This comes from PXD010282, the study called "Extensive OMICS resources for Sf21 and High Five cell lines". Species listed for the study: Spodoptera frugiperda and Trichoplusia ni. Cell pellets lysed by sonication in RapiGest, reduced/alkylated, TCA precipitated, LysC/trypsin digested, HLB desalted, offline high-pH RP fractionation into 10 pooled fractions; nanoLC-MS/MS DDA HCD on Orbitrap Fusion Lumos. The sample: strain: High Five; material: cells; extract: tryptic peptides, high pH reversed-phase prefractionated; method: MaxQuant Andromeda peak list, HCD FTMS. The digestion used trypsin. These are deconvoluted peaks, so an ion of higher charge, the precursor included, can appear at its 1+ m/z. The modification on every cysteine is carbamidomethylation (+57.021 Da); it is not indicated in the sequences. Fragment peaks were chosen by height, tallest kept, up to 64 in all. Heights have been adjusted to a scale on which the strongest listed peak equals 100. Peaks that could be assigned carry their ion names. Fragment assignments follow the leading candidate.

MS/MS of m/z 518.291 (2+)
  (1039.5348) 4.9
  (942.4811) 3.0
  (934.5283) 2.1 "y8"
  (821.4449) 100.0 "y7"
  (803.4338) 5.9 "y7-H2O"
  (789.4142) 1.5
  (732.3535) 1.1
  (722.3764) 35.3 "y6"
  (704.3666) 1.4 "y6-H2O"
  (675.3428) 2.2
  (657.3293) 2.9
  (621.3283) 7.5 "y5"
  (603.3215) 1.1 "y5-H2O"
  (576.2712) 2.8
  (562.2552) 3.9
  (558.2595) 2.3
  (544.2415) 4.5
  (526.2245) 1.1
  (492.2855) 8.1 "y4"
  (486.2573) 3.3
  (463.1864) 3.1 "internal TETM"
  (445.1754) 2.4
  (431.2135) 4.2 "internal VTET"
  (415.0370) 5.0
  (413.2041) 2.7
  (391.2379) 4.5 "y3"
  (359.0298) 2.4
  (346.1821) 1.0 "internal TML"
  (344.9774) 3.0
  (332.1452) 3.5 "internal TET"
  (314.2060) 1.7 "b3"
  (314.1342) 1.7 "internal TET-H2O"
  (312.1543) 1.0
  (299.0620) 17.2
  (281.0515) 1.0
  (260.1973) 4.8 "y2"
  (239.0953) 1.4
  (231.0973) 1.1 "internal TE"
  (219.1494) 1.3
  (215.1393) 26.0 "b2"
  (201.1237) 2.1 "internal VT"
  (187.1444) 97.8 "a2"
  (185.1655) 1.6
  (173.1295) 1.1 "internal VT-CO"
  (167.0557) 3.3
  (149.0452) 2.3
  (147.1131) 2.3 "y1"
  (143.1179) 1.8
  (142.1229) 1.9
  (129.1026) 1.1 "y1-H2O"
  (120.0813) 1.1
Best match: TIVTETMLK
Confidence: 0.99
Elemental formula: C45H82N10O15S; Calculated mass: 1034.5682 Da; Bonds covered: 8 of 8; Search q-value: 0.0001; Protein match: Protein bicaudal D isoform X2 (LOC113503376, A0A7E5WJX7); Species: Trichoplusia ni; Neutral mass: 1034.567 Da; Order taken from the database: none